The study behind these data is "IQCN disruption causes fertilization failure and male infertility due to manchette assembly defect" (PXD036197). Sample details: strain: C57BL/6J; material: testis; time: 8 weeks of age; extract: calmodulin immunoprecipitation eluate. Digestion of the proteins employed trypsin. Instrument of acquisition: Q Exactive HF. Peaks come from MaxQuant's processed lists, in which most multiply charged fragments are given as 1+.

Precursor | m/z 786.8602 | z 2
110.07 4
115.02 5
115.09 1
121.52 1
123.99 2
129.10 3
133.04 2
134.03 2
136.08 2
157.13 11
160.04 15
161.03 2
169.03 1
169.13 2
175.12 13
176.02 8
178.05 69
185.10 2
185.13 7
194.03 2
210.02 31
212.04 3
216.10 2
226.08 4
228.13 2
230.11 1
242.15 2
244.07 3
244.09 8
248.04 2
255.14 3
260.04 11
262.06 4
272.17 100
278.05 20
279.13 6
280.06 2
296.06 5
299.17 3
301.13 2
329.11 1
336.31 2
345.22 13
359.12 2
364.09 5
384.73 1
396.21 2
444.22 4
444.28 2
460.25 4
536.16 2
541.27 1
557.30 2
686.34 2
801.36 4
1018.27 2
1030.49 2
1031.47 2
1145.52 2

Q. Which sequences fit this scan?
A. {"ALNEDTQDELGDPR": "99%"}

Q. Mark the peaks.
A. [(175.12, "y1"), (272.17, "y2"), (444.22, "y4"), (557.30, "y5"), (686.34, "y6"), (801.36, "y7"), (1030.49, "y9"), (1145.52, "y10"), (185.13, "b2"), (299.17, "b3"), (255.14, "y2-NH3"), (157.13, "a2"), (359.12, "int. NED")]

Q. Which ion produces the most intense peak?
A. Peak at m/z 272.17, assigned y2: the last 2 residues (PR), charge 1+.

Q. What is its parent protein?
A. Alpha-2-macroglobulin receptor-associated protein (Lrpap1, P55302), residues 140 to 153.

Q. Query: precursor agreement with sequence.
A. Theory gives m/z 786.8604; the error is then -0.3 ppm.

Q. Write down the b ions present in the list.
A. b2 and b3.